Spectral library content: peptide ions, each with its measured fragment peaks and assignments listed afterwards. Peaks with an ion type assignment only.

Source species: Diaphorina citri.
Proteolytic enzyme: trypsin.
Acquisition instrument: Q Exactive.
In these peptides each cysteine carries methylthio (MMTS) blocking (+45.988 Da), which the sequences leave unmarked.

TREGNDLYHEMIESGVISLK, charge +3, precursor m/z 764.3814
173.128 = 35 = int(IS-CO)
201.123 = 35 = int(IS)
260.197 = 22 = y2
267.108 = 19 = int(HE)
347.229 = 47 = y3
460.315 = 19 = y4
543.752 = 48 = b9++
608.274 = 93 = b10++
608.771 = 100 = b10++ isotope
671.854 = 39 = y12++
673.293 = 43 = b6
673.791 = 76 = b11++
703.432 = 40 = y7
730.334 = 27 = b12++
730.830 = 29 = b12++ isotope
758.378 = 25 = precursor-H2O+++
794.856 = 16 = b13++
832.476 = 25 = y8
857.876 = 19 = b15-H2O++
858.380 = 35 = b15-H2O++ isotope
866.881 = 34 = b15++
945.564 = 27 = y9
949.434 = 78 = b8
1007.963 = 20 = b18-NH3++
1076.599 = 42 = y10
1205.641 = 37 = y11
Probability: 99%